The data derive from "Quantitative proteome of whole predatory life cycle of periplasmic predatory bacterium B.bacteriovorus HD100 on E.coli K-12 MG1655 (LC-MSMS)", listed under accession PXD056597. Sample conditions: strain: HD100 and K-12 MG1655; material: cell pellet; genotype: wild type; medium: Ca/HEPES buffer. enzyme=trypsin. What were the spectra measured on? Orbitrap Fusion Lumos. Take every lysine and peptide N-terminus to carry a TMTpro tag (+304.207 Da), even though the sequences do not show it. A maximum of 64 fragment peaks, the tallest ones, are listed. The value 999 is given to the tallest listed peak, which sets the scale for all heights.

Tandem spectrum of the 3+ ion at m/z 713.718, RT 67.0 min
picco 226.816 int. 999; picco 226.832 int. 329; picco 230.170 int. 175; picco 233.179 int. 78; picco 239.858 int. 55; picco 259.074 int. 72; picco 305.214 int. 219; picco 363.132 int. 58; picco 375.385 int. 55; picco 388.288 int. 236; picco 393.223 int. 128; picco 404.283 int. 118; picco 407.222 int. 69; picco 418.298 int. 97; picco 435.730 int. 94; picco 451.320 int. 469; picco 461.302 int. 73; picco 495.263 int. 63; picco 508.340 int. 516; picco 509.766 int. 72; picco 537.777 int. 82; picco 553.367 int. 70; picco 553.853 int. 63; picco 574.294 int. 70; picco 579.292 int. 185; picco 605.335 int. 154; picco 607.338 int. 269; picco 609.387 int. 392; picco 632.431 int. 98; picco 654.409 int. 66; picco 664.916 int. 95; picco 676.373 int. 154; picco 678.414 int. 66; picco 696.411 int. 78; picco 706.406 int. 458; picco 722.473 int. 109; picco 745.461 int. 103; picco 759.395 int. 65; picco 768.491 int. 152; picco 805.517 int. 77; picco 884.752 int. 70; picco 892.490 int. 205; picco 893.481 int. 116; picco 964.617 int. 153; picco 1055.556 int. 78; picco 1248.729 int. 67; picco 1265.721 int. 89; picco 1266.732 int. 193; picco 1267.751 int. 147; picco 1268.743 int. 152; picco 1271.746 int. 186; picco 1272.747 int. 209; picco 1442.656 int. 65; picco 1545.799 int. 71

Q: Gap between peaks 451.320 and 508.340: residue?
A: Subtraction gives 57.020, which matches the residue mass of glycine (G) (57.021).

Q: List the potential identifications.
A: NSTVWYSQM[+15.9949]LTGK
Probability: 99%

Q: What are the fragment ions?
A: 508.340: y2, 451.320: y1, 706.406: b4, 609.387: y3, 607.338: b3, 305.214: intact tag, 892.490: b5, 722.473: y4, 1055.556: b6, 678.414: a4, 363.132: int SQM[+15.9949]

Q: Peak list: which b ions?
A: b3, b4, b5 and b6.

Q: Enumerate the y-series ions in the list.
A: y1, y2, y3 and y4.

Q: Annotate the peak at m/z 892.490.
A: m/z 892.490 is due to b5, that is, the first 5 residues (NSTVW), charge 1+.

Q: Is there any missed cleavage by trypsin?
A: No.